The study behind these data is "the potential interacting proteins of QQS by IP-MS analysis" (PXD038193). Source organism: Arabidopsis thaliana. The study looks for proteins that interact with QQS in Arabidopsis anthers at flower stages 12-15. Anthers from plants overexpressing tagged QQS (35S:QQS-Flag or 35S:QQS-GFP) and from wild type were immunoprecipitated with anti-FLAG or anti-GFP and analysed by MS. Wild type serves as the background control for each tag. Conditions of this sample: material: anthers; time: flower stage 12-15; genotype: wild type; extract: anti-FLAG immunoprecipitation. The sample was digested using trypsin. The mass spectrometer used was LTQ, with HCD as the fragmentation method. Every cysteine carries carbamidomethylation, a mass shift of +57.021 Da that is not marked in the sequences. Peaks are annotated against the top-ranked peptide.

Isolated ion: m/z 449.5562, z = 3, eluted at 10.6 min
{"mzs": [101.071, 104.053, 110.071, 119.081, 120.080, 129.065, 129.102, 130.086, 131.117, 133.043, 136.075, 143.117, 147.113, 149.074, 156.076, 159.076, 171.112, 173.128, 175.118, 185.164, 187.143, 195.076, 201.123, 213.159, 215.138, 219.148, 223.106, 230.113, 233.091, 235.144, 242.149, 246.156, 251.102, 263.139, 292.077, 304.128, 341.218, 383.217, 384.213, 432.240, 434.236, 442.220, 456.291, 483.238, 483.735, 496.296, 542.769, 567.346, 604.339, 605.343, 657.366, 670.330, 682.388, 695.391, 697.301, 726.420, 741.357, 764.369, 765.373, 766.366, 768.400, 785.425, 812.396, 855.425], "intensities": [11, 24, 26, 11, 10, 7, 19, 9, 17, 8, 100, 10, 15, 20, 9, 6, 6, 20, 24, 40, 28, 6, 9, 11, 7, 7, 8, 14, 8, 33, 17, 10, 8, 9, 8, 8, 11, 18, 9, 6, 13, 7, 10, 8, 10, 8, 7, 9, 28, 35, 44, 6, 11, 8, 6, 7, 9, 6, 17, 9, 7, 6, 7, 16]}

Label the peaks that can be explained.
175.118 (y1); 246.156 (y2); 383.217 (y3); 496.296 (y4); 695.391 (y6); 855.425 (y7); 542.769 (y9++); 263.139 (b2); 483.735 (y8-NH3++); 235.144 (a2); 101.071 (Imm-Q); 110.071 (Imm-H); 133.043 (Imm-C(cam)); 136.075 (Imm-Y)

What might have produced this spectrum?
VYTQCQAIHAR (prob. 90%)